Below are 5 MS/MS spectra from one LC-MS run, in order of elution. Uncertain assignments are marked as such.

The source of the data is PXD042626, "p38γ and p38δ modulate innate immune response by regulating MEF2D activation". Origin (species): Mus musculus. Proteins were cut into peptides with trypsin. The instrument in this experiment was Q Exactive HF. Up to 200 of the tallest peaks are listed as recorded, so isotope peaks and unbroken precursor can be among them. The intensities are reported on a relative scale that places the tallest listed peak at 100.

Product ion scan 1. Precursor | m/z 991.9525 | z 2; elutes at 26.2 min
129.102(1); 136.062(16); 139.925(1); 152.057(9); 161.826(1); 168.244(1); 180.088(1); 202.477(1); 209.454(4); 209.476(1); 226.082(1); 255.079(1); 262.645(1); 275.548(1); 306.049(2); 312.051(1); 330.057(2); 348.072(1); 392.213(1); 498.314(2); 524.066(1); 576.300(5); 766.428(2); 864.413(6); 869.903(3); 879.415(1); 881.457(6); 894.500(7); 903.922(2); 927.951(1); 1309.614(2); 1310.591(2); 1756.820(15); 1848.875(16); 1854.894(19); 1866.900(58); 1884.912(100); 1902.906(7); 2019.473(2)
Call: RVQRPEDAS[Phospho]GGSSPSGTSK - 0.60; else RVQRPEDASGGSS[Phospho]PSGTSK - 0.20; else RVQRPEDASGGS[Phospho]SPSGTSK - 0.05
Ion assignments (best match):
129.102: y1-H2O
392.213: y4
576.300: y6
766.428: b6
864.413: y10
869.903: b18-H3PO4 2+
881.457: b7
1309.614: b13-H3PO4

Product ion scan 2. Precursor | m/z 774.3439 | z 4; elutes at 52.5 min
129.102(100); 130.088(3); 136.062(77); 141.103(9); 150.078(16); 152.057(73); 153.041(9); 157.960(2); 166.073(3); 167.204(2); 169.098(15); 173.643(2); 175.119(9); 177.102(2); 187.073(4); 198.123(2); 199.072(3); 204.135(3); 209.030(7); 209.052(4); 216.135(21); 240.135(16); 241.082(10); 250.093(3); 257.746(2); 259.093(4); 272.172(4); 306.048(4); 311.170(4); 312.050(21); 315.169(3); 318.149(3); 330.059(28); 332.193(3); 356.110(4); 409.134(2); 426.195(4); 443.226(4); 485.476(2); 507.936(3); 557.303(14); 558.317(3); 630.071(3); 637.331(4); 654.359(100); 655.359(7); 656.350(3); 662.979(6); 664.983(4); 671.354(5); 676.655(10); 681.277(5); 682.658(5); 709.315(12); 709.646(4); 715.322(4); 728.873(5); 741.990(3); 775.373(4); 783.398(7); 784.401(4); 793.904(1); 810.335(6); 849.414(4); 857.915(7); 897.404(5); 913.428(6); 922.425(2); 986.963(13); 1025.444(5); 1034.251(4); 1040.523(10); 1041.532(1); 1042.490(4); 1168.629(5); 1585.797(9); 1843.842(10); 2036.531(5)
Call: SKPAAADS[Phospho]EGEEEEEDTAKEKEPPQQGK - 0.50; else SKPAAADSEGEEEEEDT[Phospho]AKEKEPPQQGK - 0.35; else S[Phospho]KPAAADSEGEEEEEDTAKEKEPPQQGK - 0.05
Ion assignments (best match):
129.102: y1-H2O
130.088: y1-NH3
198.123: b2-H2O
204.135: y2
216.135: b2
240.135: int(PAA)
311.170: int(PAAA)
315.169: y3-NH3
332.193: y3
426.195: int(PAAAD)
443.226: y4-NH3
557.303: y5
637.331: y6-NH3
654.359: y6
655.359: y6 isotope
783.398: y7
784.401: y7 isotope
913.428: y16-NH3 2+
1025.444: b11-H3PO4
1040.523: y9
1041.532: y9 isotope
1168.629: y10

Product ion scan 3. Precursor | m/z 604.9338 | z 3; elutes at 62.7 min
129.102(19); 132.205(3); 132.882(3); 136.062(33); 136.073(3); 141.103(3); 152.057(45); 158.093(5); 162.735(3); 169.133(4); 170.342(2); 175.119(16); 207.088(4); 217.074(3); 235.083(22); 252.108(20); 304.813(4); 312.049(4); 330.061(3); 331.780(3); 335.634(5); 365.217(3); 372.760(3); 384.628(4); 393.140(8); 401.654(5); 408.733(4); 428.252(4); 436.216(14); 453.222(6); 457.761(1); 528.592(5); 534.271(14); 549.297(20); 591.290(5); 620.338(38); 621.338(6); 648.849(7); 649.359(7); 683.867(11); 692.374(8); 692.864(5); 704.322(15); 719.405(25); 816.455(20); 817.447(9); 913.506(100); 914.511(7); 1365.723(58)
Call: NHS[Phospho]GSRT[Phospho]PPVALSSSR - 0.60; else NHS[Phospho]GS[Phospho]RTPPVALSSSR - 0.35
Ion assignments (best match):
158.093: y1-NH3
175.119: y1
235.083: b2-NH3
252.108: b2
365.217: int(PPVA)
401.654: b7-H3PO4 2+
408.733: y8 2+
436.216: y4
549.297: y5
620.338: y6
621.338: y6 isotope
648.849: y13-H3PO4 2+
719.405: y7
816.455: y8
913.506: y9
914.511: y9 isotope

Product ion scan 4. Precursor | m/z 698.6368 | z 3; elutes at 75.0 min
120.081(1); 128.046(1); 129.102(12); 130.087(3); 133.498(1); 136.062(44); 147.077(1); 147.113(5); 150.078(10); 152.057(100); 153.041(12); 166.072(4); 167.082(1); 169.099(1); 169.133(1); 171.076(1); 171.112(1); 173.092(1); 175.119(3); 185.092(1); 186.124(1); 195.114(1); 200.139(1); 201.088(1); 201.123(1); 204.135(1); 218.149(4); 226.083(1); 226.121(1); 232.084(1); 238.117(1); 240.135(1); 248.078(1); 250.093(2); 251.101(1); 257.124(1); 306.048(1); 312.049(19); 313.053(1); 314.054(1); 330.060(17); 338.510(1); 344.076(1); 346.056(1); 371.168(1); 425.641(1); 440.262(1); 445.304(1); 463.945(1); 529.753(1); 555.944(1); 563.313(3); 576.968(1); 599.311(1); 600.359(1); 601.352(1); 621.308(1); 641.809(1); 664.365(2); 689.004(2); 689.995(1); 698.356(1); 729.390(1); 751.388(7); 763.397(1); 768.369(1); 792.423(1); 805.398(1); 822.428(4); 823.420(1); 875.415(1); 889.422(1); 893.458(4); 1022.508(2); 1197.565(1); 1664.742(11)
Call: GTS[Phospho]RPGT[Phospho]PSAEAASTSSTLR - 0.25; else GTSRPGT[Phospho]PS[Phospho]AEAASTSSTLR - 0.25; else GT[Phospho]SRPGT[Phospho]PSAEAASTSSTLR - 0.20; else GTS[Phospho]RPGTPS[Phospho]AEAASTSSTLR - 0.10
Ion assignments (best match):
175.119: y1
186.124: y3-H2O 2+
563.313: y5
664.365: y6
751.388: y7
805.398: y8-NH3
822.428: y8
893.458: y9
1022.508: y10

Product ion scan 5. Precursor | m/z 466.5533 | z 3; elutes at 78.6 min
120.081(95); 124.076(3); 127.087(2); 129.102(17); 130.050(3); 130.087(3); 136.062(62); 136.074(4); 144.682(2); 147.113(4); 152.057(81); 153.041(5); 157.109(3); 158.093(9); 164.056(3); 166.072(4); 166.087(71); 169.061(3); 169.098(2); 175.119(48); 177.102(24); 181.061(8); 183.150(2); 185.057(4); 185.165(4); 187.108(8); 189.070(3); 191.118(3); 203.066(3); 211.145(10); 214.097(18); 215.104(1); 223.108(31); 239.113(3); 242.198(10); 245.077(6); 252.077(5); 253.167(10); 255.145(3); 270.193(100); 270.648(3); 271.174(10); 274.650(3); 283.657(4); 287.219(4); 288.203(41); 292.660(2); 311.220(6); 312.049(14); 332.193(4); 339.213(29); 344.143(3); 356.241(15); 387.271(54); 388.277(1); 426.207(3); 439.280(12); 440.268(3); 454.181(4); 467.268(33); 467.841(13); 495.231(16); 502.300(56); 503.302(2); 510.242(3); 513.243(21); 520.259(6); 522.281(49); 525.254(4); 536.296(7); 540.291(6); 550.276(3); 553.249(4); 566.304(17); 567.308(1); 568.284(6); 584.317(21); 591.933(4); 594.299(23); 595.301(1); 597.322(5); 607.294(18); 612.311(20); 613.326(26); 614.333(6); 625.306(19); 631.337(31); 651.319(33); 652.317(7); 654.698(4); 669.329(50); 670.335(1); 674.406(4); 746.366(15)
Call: RLSQS[Phospho]DEDVIR - 0.50; else RLS[Phospho]QSDEDVIR - 0.50
Ion assignments (best match):
127.087: b2-NH3 2+
157.109: y1-H2O
158.093: y1-NH3
175.119: y1
242.198: a2
253.167: b2-NH3
270.193: b2
271.174: y2-NH3
288.203: y2
339.213: b3-H2O
344.143: int(EDV)
387.271: y3
388.277: y3 isotope
502.300: y4
503.302: y4 isotope
613.326: y5-H2O
614.333: y5-H2O isotope
631.337: y5
669.329: b6-H3PO4
670.335: b6-H3PO4 isotope
746.366: y6